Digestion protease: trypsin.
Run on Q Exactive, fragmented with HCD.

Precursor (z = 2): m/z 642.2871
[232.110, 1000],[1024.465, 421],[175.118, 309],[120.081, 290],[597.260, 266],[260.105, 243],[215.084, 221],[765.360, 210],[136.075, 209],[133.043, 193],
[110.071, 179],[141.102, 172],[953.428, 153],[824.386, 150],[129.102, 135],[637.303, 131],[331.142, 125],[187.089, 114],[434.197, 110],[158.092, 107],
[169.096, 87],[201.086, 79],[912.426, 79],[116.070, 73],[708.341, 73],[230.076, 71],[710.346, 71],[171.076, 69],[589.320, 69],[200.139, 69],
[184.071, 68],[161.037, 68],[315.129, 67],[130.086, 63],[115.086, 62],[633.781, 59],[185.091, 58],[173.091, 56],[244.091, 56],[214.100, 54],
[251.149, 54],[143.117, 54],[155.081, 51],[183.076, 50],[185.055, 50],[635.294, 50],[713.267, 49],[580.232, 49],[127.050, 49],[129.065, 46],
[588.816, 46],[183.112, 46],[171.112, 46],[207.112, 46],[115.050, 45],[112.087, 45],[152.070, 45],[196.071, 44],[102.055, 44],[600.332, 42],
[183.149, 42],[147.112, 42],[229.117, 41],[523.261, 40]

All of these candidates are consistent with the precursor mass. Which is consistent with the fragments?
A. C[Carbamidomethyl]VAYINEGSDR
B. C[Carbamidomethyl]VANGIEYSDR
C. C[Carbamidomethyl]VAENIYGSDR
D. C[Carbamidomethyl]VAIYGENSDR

Choice C (C[Carbamidomethyl]VAENIYGSDR). Count the b and y ions that match: 6 for A, 5 for B, 9 for C and 5 for D.

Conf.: 99%
Interpreted peaks: 175.118 [y1], 434.197 [y4], 597.260 [y5], 710.346 [y6], 824.386 [y7], 953.428 [y8], 1024.465 [y9], 260.105 [b2], 331.142 [b3], 158.092 [y1-17], 580.232 [y5-17], 133.043 [a1], 232.110 [a2], 143.117 [VA-28 internal], 171.112 [VA internal], 173.091 [AE-28 internal], 183.076 [AE-18 internal], 201.086 [AE internal], 244.091 [EN internal], 315.129 [AEN internal], 102.055 [imm E], 112.087 [imm R-17], 136.075 [imm Y]